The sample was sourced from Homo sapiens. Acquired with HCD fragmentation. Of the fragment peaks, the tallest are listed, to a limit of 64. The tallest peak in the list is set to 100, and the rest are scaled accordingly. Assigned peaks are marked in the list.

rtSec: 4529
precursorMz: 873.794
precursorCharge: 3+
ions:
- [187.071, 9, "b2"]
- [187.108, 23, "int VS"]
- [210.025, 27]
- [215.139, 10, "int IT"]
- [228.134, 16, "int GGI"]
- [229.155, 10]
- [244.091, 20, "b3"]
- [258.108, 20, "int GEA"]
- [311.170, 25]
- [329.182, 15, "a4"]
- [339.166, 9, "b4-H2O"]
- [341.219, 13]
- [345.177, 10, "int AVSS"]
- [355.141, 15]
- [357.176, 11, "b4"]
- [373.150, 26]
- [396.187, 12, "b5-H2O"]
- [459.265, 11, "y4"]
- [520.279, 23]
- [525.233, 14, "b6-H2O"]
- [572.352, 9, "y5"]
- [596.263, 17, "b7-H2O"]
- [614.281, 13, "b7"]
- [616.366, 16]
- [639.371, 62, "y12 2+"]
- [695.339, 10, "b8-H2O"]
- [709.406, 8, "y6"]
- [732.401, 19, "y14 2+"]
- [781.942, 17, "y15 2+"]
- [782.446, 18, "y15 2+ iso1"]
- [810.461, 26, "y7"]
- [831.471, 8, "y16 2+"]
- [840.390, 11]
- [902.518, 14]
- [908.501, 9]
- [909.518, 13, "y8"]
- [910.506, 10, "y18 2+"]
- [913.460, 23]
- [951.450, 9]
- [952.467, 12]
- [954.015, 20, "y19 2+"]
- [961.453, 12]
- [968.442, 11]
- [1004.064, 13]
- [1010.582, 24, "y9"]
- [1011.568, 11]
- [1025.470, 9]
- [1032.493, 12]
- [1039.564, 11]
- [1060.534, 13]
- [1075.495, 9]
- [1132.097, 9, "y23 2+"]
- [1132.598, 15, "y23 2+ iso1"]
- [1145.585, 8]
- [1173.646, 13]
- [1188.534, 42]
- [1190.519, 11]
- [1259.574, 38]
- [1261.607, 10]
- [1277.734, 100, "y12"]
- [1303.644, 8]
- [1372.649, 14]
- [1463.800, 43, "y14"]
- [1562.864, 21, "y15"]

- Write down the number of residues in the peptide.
  The peptide is 27 residues long.

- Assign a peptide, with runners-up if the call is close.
  EGGIGEAVSSAVVGEPGITVTHLAVNR
Chance of being right: 0.99
Further peaks fit a co-eluting peptide: EGWLAGYQMNFETAK, charge 2, m/z 872.90; its peaks: b3 373.150, y7 840.390, y10 1188.534, y11 1259.574, y12 1372.649